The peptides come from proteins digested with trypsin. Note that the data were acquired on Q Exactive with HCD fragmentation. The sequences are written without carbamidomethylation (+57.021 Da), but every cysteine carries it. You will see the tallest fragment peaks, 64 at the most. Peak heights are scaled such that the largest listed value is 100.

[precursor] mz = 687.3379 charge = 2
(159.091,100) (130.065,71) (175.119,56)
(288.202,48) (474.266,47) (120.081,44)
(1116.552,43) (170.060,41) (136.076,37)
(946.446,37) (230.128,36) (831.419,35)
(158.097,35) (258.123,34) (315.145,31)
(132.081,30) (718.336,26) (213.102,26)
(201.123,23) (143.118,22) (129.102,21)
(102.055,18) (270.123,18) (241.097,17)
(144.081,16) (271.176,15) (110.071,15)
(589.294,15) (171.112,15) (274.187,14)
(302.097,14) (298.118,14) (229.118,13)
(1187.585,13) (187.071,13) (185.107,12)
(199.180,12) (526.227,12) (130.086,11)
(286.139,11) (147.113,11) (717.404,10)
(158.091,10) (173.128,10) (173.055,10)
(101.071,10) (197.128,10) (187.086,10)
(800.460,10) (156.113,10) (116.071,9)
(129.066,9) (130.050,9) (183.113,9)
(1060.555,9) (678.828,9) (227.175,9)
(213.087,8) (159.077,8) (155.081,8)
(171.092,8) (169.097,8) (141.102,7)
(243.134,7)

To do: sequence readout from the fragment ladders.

The precursor ion (m/z 687.3379, charge 2+) has a neutral mass of 1372.661 Da.

Here is the y series, read from the C-terminus and starting from water plus a proton (19.018):
y1 175.119: +156.101 = R
y2 288.202: +113.083 = L/I
y 474.266: +186.064 = a gap consistent with W, or A + D, or E + G
y 589.294: +115.028 = perhaps D
y 718.336: +129.042 = E
y 831.419: +113.083 = L/I
y 946.446: +115.027 = D
y 1116.552: +170.106 = a gap consistent with A + V, or G + L/I
y 1187.585: +71.033 = A
Step from the final y ion to the whole peptide (MH+): 186.08 = W

b series | from N-terminus | start H+ (1.007):
b2 258.123: +257.116 = a gap consistent with A + W, or E + Q
b3 315.145: +57.022 = G

Given the precursor mass, the b ion at 315.145 and the y ion at 946.446 break bonds that are 113.08 apart: L/I

That gives WAGLDLE<115.028><186.064>LR; these steps do not settle the rest. Leu and Ile weigh the same, so both are written L.

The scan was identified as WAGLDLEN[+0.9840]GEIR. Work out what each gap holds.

Gap 115.028 -> N[+0.9840] (115.027)
Gap 186.064 -> GE (186.064)
The whole peptide comes to 1372.662 Da, against 1372.661 measured.

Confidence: very high
Fragment assignments: 101.071 = internal-AG-CO, 102.055 = imm E, 129.066 = internal-AG, 143.118 = internal-GL-CO, 158.091 = y1-NH3+, 159.077 = internal-GE-CO, 159.091 = imm W, 171.112 = internal-GL, 173.055 = internal-N[+0.9840]G, 175.119 = y1+, 187.071 = internal-GE, 201.123 = internal-LD-CO, 229.118 = internal-LD, 230.128 = a2+, 243.134 = internal-LE, 258.123 = b2+, 271.176 = y2-NH3+, 286.139 = internal-GLD, 288.202 = y2+, 302.097 = internal-EN[+0.9840]G, 315.145 = b3+, 474.266 = y4+, 589.294 = y5+, 678.828 = parent-NH3++, 718.336 = y6+, 831.419 = y7+, 946.446 = y8+, 1116.552 = y10+, 1187.585 = y11+